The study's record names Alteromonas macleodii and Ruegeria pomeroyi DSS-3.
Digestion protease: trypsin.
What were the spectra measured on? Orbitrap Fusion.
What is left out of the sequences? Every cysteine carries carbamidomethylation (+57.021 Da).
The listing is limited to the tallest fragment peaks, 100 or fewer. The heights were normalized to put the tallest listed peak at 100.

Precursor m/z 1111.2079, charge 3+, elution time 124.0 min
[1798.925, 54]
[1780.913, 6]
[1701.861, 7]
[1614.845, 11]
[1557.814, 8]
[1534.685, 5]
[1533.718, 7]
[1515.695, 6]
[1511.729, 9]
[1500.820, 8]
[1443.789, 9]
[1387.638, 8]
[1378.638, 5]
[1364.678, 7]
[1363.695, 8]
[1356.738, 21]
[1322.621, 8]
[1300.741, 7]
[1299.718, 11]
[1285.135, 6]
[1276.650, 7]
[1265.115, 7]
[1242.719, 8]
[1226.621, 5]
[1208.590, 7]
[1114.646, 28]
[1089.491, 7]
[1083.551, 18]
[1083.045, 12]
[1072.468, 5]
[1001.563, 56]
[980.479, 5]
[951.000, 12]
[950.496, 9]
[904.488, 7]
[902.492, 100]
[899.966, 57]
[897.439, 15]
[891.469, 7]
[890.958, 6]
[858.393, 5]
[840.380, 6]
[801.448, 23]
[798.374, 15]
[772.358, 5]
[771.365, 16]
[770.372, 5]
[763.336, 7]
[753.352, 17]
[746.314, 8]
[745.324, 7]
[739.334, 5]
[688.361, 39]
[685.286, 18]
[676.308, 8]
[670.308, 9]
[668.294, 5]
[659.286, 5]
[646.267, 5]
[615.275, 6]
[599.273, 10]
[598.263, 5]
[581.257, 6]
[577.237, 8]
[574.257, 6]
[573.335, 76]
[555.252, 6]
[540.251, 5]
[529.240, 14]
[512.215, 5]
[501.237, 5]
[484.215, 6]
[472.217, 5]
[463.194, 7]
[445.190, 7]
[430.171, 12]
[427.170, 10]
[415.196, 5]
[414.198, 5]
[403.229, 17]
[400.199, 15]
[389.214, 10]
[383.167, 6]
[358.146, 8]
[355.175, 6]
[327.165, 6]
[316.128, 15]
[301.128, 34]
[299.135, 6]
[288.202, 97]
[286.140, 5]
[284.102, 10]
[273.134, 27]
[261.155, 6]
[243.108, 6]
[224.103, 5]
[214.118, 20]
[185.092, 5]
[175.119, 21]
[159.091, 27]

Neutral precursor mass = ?
Computed: 3330.602 Da. Method: (m/z − 1.00728) × 3.

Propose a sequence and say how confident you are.
VNWEFSPTGASGGAATPSGGGSGGQLVTLDGLDLR
Probability correct: 99%
Runners-up: none in contention

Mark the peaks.
- 159.091: immonium W
- 175.119: y1+
- 185.092: internal SP
- 214.118: b2+
- 243.108: internal GGQ
- 273.134: internal NW-CO
- 286.140: internal SPT
- 288.202: y2+
- 299.135: internal PSGG
- 301.128: internal NW
- 316.128: internal WE
- 327.165: internal PTGA
- 383.167: b3-NH3+
- 400.199: b3+
- 403.229: y3+
- 414.198: internal PTGAS
- 430.171: internal NWE
- 445.190: internal WEF-H2O
- 463.194: internal WEF
- 512.215: b4-NH3+
- 529.240: b4+
- 573.335: y5+
- 577.237: internal NWEF
- 659.286: b5-NH3+
- 676.308: b5+
- 688.361: y6+
- 745.324: b6-H2O+
- 746.314: b6-NH3+
- 763.336: b6+
- 801.448: y7+
- 890.958: y19-H2O++
- 891.469: y19-NH3++
- 899.966: y19++
- 902.492: y8+
- 950.496: y20++
- 951.000: y20++ isotope
- 1001.563: y9+
- 1072.468: b10-NH3+
- 1089.491: b10+
- 1114.646: y10+
- 1242.719: y11+
- 1276.650: y29-NH3++
- 1285.135: y29++
- 1299.718: y12+
- 1356.738: y13+
- 1443.789: y14+
- 1500.820: y15+
- 1515.695: b16-H2O+
- 1533.718: b16+
- 1557.814: y16+
- 1614.845: y17+
- 1701.861: y18+
- 1780.913: y19-H2O+
- 1798.925: y19+

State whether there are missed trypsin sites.
The peptide contains none.

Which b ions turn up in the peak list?
b2, b3, b4, b5, b6, b10 and b16.